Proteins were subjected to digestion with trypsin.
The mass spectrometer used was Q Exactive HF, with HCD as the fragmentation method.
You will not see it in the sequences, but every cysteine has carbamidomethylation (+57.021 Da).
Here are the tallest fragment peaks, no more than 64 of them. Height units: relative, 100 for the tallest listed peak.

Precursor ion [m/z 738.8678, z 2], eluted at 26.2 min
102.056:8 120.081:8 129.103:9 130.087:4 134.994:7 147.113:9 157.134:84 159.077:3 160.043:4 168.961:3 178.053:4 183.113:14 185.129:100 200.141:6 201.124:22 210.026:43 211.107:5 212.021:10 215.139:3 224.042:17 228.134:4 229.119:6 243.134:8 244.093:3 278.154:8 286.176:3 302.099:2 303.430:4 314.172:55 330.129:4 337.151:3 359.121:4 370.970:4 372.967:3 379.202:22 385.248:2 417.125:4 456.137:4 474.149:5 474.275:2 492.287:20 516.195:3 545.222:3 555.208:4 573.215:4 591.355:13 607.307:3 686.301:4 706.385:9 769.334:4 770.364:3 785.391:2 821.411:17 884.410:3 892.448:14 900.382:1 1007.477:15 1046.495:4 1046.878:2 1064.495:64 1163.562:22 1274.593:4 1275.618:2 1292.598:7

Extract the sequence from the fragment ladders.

The neutral mass is 1475.721 Da for the 2+ precursor at m/z 738.8678.

Stepping through the y ions from the C-terminus, beginning from water plus a proton (19.018):
y1 147.113: +128.095 = K
y2 278.154: +131.041 = M
y3 379.202: +101.048 = T
y4 492.287: +113.085 = L/I
y5 591.355: +99.068 = V
y6 706.385: +115.030 = D
y7 821.411: +115.026 = D
y8 892.448: +71.037 = A
y9 1007.477: +115.029 = a mass that would fit D
y10 1064.495: +57.018 = G
y11 1163.562: +99.067 = V
y12 1292.598: +129.036 = E
MH+ exceeds the last y ion by 184.13, corresponding to tentatively A + L/I, order unknown

b fragments, read from the N-terminus, starting with one proton (1.007):
b2 185.129: +184.122 = tentatively A + L/I, order unknown
b3 314.172: +129.043 = E

These singly charged ions give only part of the sequence: (184.122 Da)EVG(115.029 Da)ADDVLTMK. Leu and Ile weigh the same, so both are written L.

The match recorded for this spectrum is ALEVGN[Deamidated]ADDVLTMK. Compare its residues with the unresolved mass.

184.122 = AL (calculated 184.121)
115.029 = N[Deamidated] (calculated 115.027)
Total: 1475.718 Da calculated, 1475.721 Da from the precursor.

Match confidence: 99%
Annotated peaks:
185.129 → b2
157.134 → a2
1064.495 → y10
314.172 → b3
1163.562 → y11
201.124 → internal EV-CO
379.202 → y3
492.287 → y4
821.411 → y7
1007.477 → y9
892.448 → y8
591.355 → y5
147.113 → y1
129.103 → y1-H2O
706.385 → y6
278.154 → y2
243.134 → internal LE
102.056 → imm(E)
1292.598 → y12
229.119 → internal EV
211.107 → internal EV-H2O
359.121 → internal GN[Deamidated]AD
130.087 → y1-NH3
1274.593 → y12-H2O
330.129 → internal DDV
417.125 → internal N[Deamidated]ADD
215.139 → internal LT
244.093 → internal GN[Deamidated]A
286.176 → a3
302.099 → internal N[Deamidated]AD
474.275 → y4-H2O